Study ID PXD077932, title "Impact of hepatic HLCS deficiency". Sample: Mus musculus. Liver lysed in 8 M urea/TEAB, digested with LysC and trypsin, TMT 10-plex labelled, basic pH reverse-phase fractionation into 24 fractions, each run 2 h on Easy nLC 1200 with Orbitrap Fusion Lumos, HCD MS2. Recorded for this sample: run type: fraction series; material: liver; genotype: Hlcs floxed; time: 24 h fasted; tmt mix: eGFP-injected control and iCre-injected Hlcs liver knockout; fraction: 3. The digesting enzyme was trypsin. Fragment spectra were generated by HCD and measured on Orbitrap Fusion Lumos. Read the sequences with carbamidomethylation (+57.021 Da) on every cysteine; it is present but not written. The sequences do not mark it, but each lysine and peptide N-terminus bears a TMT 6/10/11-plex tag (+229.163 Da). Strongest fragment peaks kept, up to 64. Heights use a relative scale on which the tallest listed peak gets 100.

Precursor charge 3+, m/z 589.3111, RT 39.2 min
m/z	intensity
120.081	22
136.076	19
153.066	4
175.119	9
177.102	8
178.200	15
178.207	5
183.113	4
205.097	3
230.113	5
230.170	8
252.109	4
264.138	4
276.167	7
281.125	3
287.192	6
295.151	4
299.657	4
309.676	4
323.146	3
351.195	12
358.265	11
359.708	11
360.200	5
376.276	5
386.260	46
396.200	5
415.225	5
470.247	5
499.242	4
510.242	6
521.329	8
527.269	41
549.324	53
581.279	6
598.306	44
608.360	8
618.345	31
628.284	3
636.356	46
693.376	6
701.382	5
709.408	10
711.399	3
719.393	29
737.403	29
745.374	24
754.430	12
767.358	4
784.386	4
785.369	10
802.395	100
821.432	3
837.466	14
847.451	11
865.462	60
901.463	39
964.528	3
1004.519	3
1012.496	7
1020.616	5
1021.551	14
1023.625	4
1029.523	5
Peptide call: GVYSTQVGFAGGHTR - almost certain
Mass error: +0.3 ppm
Cleavages seen: 13 of 14
Measured neutral mass: 1764.911 Da
Stretches of unproven order: G12-H13
Fragment annotation: imm(F) (120.081), imm(Y) (136.076), y1 (175.119), int. GF-CO (177.102), int. GF (205.097), int. TQ (230.113), tag ion (230.170), int. GGH (252.109), y5^2 (264.138), y2 (276.167), b1 (287.192), y6^2 (299.657), int. AGGH (323.146), a2 (358.265), b2 (386.260), y3-NH3 (396.200), y4 (470.247), y5-NH3 (510.242), a3 (521.329), y5 (527.269), b3 (549.324), y6-NH3 (581.279), y6 (598.306), a4 (608.360), b4-H2O (618.345), b4 (636.356), a5 (709.408), b5-H2O (719.393), b5 (737.403), y7 (745.374), y8-H2O (784.386), y8-NH3 (785.369), y8 (802.395), a6 (837.466), b6-H2O (847.451), b6 (865.462), y9 (901.463), b7 (964.528), b8-NH3 (1004.519), y10-NH3 (1012.496), b8 (1021.551), y10 (1029.523)